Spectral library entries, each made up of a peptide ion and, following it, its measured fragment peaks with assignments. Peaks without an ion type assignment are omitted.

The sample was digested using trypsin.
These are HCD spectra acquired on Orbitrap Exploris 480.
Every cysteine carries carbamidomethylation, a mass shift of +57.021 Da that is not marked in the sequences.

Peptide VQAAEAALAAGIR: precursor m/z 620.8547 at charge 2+
129.065:72 AG internal
143.081:76 AA internal
143.117:253 GI-CO internal
157.133:166 AL-CO internal
158.091:70 y1-NH3
171.111:252 GI internal
173.092:56 AE-CO internal
175.118:424 y1
185.128:108 AL internal
200.103:60 QA internal
200.138:74 a2
201.086:92 AE internal
211.106:194 b2-NH3
228.133:574 b2
242.150:61 AGI internal
271.141:78 QAA internal
272.125:74 AAE internal
299.171:234 b3
416.259:85 y4
487.295:136 y5
562.310:77 y12-H2O 2+
600.378:116 y6
671.413:221 y7
742.454:295 y8
871.497:354 y9
942.531:406 y10
1013.569:1000 y11
1124.591:115 y12-NH3
Confidence in the match: almost certain, 99%

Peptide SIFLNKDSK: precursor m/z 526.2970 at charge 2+
120.081:361 imm. F
129.102:538 y1-H2O
130.086:127 y1-NH3
147.113:152 y1
173.128:1000 a2
201.123:302 b2
234.145:216 y2
348.192:64 b3
358.173:87 NKD internal
426.231:85 y7 2+
477.269:87 y4
591.309:219 y5
704.388:145 y6
818.436:84 b7
851.461:320 y7
Confidence in the match: highly likely, 90%